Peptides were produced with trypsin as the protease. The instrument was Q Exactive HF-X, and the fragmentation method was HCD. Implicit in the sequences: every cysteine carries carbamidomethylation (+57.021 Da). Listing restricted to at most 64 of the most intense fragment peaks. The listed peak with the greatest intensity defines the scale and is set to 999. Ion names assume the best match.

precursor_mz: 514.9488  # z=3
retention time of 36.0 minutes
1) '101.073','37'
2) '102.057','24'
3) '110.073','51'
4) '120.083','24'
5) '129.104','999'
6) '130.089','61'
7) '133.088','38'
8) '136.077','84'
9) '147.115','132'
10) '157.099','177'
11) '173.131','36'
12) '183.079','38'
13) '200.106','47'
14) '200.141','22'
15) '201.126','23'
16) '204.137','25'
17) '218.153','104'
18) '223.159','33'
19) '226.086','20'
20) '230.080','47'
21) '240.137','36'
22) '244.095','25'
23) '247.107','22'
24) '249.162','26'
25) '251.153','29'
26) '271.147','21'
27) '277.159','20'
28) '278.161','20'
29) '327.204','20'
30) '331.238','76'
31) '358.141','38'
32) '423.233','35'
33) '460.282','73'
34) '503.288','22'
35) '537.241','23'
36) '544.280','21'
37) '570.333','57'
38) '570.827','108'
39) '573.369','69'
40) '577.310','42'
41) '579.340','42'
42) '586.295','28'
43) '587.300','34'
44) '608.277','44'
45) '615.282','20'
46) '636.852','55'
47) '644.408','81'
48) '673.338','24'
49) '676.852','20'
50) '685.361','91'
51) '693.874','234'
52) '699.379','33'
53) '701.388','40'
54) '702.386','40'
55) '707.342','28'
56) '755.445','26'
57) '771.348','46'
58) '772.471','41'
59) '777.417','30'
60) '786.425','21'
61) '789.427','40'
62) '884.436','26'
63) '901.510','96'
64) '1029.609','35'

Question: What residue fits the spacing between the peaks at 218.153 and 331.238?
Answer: It works out to 113.085, which fits leucine or isoleucine (L/I) (residue mass 113.084).

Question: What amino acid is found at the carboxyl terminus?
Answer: Lysine, written K.

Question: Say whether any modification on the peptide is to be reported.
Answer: None to report.

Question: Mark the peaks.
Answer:
129.104,a(2)
693.874,y(12)++
157.099,b(2)
147.115,y(1)
570.827,y(10)-NH3++
218.153,y(2)
901.510,y(8)
685.361,y(12)-NH3++
644.408,y(6)
331.238,y(3)
460.282,y(4)
573.369,y(5)
130.089,y(1)-NH3
570.333,y(10)-H2O++
636.852,y(11)++
230.080,int(ND)
579.340,y(10)++
772.471,y(7)
358.141,int(NDQ)
101.073,imm Q
1029.609,y(9)
755.445,y(7)-NH3
244.095,int(DQ)
102.057,imm E
201.126,y(2)-NH3
200.141,y(2)-H2O
271.147,b(3)

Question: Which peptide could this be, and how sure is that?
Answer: GVNDQKEQALELAK
Match probability: 0.99
Close rivals: -
Probable second peptide in the scan: AQADKFLYANEM[Oxidation]K, 3+, precursor 515.59. Ions: b(2) 200.106, y(4) 537.241, y(5) 608.277, y(6) 771.348, y(7) 884.436